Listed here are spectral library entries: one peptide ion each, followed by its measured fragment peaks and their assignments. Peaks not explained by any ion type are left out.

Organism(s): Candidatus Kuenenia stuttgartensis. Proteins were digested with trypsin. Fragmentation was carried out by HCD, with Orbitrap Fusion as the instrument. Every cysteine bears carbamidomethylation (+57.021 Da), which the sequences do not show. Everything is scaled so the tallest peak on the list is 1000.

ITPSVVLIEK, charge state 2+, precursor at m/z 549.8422
442.778 | 1000 y8++
884.550 | 724 y8+
787.497 | 551 y7+
187.145 | 458 a2+
700.464 | 274 y6+
215.140 | 267 b2+
601.395 | 247 y5+
496.316 | 244 internal-PSVVL
502.326 | 164 y4+
383.231 | 162 internal-PSVV
185.093 | 151 internal-PS
129.103 | 143 y1-H2O+
284.162 | 112 internal-PSV
389.242 | 107 y3+
609.400 | 105 internal-PSVVLI
147.114 | 101 y1+
157.098 | 94 internal-PS-CO
266.151 | 90 internal-PSV-H2O
276.157 | 84 y2+
185.166 | 78 internal-VL-CO
258.146 | 62 y2-H2O+
399.262 | 52 internal-SVVL
130.087 | 47 y1-NH3+
493.303 | 46 y9++
213.161 | 41 internal-VL
How sure: 99%